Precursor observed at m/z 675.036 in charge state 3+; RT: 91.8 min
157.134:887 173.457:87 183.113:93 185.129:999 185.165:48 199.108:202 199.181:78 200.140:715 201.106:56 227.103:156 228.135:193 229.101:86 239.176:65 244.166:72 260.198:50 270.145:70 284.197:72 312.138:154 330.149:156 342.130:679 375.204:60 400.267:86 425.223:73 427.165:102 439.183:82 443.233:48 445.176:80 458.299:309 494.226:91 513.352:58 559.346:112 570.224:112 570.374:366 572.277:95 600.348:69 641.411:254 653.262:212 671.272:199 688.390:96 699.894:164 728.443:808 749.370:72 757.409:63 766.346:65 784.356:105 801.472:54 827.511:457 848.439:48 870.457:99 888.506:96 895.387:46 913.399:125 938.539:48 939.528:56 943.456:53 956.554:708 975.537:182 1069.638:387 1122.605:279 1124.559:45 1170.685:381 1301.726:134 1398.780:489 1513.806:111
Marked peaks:
244.166,y2
400.267,y3
513.352,y4
570.374,y5
641.411,y6
728.443,y7
827.511,y8
956.554,y9
1069.638,y10
1170.685,y11
1301.726,y12
1398.780,y13
699.894,y13^2
1513.806,y14
757.409,y14^2
870.457,y16^2
185.129,b2
284.197,b3
938.539,y9-H2O
939.528,y9-NH3
157.134,a2
199.108,int(PE-CO)
201.106,int(PM-CO)
227.103,int(PE)
229.101,int(PM)
312.138,int(PMT-H2O)
330.149,int(PMT)
342.130,int(PED)
439.183,int(PEDP)
443.233,int(PMTI)
445.176,int(DPMT)
570.224,int(PEDPM)
572.277,int(PMTIE)
671.272,int(PEDPMT)
Proposed peptide: ALVPEDPMTIEVSAGIRPK
Conf.: 0.99
Molecular formula: C89H151N23O28S | Monoisotopic mass: 2022.0820 Da | Intensity explained: 70% | Bonds covered: 15 of 18 | Protein match: Autotransporter beta-domain protein (HMPREF0397_1159, D5RD74) | Protein positions: 146-164 | Taxon: Fusobacterium nucleatum | Precursor neutral mass: 2022.086 Da | Order not shown by the fragments: A1-L2, P4-E5, P18-K19

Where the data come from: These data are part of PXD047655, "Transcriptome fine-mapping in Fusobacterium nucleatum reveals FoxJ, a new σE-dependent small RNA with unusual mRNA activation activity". organism=Fusobacterium nucleatum subsp. nucleatum ATCC 23726. Protease for the digest: trypsin. Spectra were recorded on Orbitrap Fusion using HCD fragmentation.